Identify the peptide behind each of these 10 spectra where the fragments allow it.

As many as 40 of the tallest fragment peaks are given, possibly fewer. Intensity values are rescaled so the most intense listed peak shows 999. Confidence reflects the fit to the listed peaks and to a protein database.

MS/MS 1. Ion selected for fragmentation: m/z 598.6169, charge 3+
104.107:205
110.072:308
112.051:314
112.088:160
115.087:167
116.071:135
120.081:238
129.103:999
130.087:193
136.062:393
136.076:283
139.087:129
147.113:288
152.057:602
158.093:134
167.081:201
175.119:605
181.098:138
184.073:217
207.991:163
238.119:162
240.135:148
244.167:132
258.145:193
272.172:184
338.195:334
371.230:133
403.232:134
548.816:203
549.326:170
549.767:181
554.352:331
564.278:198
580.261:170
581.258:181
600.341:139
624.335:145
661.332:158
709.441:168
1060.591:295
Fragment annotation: nothing assigned
Candidates: unidentified

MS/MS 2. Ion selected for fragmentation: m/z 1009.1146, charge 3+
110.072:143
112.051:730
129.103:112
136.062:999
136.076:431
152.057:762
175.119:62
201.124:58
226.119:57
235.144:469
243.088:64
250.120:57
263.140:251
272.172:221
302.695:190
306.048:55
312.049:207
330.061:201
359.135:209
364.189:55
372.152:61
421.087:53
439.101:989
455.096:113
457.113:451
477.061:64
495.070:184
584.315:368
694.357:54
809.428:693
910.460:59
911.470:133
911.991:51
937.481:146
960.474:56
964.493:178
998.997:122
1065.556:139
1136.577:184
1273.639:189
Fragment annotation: nothing assigned
Candidates: unknown

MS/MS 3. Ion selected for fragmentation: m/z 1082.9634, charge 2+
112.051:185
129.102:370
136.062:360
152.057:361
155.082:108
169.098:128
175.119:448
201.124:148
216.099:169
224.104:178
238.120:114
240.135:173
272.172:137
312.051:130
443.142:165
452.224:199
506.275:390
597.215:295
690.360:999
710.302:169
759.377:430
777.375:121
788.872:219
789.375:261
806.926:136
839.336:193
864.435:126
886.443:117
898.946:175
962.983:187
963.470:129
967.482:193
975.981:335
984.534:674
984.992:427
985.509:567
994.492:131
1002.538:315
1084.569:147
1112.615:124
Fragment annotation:
175.119	y1 +R
506.275	y4 +PFS
690.360	y6 +PS
759.377	y7-H3PO4
839.336	y7-H2O
984.534	y9-H3PO4
1112.615	y10-H3PO4
806.926	y14-H3PO4(2+)
864.435	y15-H3PO4(2+)
155.082	b2-H2O
Candidates:
#1 ATS[Phospho]DEEIEKPKS[Phospho]PSPFSR, probability 55%
#2 AT[Phospho]SDEEIEKPKS[Phospho]PSPFSR, probability 30%
Positional isomers that this scan does not fully resolve.

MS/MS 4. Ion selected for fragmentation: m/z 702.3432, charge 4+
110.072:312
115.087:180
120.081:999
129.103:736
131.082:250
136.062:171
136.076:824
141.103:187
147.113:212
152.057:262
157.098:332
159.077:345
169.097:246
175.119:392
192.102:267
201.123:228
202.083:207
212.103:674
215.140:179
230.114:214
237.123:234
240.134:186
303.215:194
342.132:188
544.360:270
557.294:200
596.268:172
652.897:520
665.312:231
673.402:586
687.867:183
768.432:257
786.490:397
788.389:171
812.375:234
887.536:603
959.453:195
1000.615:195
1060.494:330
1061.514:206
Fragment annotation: nothing assigned
Candidates: unidentified

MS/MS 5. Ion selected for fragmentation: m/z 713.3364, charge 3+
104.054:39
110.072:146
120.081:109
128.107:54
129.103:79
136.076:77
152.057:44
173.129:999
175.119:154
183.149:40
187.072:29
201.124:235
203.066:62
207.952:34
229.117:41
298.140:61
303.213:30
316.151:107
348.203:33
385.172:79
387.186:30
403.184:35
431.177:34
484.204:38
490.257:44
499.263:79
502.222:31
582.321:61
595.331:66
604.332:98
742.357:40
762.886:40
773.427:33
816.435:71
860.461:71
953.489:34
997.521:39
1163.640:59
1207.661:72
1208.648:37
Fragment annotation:
175.119	y1 +R
303.213	y2 +K
201.124	b2 +SI
316.151	b3 +D
403.184	b4 +S
773.427	y7-H3PO4
860.461	y8-H3PO4
997.521	y9-H3PO4
499.263	y9-H3PO4(2+)
1207.661	y11-H3PO4
604.332	y11-H3PO4(2+)
762.886	y14-H3PO4(2+)
298.140	b3-H2O
385.172	b4-H2O
173.129	a2
187.072	int. DA
203.066	int. DS
229.117	int. ID
348.203	int. PLH
387.186	int. SIDA
431.177	int. DSID
104.054	imm(M)
110.072	imm(H)
1208.648	y11-H3PO4 isotope
Candidates:
#1 SIDSIDAMPLHSS[Phospho]NTSVKR, probability 40%
#2 SIDSIDAMPLHSSNTS[Phospho]VKR, probability 30%
#3 SIDSIDAMPLHSSNT[Phospho]SVKR, probability 20%
#4 SIDSIDAMPLHS[Phospho]SNTSVKR, probability 10%
Positional isomers that this scan does not fully resolve.

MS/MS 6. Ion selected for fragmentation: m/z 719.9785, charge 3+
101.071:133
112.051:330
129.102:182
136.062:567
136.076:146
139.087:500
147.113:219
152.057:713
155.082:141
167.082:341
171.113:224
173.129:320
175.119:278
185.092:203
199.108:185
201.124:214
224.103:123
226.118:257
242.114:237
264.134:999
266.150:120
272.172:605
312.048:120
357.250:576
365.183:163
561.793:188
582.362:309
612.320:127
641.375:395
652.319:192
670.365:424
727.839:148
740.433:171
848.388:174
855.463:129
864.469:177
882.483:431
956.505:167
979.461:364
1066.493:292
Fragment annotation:
175.119	y1 +R
272.172	y2 +P
652.319	y5 +HNE
979.461	y8 +PTE
1066.493	y9 +S
727.839	y12(2+) +PYQ
848.388	y15(2+) +PGS
167.082	b2-H3PO4
264.134	b3-H3PO4
365.183	b4-H3PO4
224.103	int. PGS-H2O
242.114	int. PGS
101.071	imm(Q)
136.076	imm(Y)
Candidates:
#1 S[Phospho]PPTPGSPYQSPTEHNEPR, probability 65%
#2 SPPT[Phospho]PGSPYQSPTEHNEPR, probability 25%
Positional isomers that this scan does not fully resolve.

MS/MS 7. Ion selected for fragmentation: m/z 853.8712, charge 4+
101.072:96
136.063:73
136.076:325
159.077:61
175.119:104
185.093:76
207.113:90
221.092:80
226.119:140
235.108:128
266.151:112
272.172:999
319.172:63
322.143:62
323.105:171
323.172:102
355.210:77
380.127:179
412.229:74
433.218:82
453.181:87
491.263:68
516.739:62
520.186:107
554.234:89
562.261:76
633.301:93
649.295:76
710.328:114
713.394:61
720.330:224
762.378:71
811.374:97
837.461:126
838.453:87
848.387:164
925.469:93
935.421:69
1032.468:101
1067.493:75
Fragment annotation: nothing assigned
Candidates: no confident match

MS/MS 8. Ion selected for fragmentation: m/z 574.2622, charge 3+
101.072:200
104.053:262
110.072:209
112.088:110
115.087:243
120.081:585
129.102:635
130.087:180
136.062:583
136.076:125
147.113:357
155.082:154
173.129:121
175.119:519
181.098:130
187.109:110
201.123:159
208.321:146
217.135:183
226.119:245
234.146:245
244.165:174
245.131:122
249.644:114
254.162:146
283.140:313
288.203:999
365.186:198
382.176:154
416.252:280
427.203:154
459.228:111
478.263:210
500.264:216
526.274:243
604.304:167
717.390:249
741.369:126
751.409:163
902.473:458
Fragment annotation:
147.113	y1 +K
234.146	y2 +S
365.186	y3 +M
478.263	y4 +L
751.409	y7 +SSV
129.102	y1-H2O
130.087	y1-NH3
427.203	b4-H3PO4
526.274	b5-H3PO4
741.369	b7-H3PO4
104.053	imm(M)
112.088	imm(R-NH3)
Candidates:
#1 S[Phospho]RNSVTNMSSVLMSK, probability 50%
#2 SRNS[Phospho]VTNMSSVLMSK, probability 45%
Positional isomers that this scan does not fully resolve.

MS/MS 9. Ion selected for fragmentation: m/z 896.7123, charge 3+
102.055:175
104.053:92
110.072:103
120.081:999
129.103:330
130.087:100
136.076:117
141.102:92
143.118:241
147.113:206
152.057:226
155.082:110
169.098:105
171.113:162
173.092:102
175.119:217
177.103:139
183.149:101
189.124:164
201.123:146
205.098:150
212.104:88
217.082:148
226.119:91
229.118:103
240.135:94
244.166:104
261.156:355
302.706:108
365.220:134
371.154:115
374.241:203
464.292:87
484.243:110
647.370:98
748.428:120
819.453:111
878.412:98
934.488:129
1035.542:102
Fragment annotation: nothing assigned
Candidates: no confident match

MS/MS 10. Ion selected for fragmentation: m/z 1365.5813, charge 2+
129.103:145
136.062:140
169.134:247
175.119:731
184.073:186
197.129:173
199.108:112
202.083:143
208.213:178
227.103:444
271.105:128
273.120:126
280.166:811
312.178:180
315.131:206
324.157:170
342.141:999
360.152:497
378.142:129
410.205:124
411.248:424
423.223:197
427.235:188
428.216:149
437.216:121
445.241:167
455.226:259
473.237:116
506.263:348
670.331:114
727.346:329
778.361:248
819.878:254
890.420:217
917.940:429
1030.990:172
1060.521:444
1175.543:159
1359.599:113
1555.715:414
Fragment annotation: nothing assigned
Candidates: unknown

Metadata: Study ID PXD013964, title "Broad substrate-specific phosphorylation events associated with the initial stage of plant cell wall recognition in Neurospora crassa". Origin (species): Neurospora crassa. Note that the instrument was Q Exactive.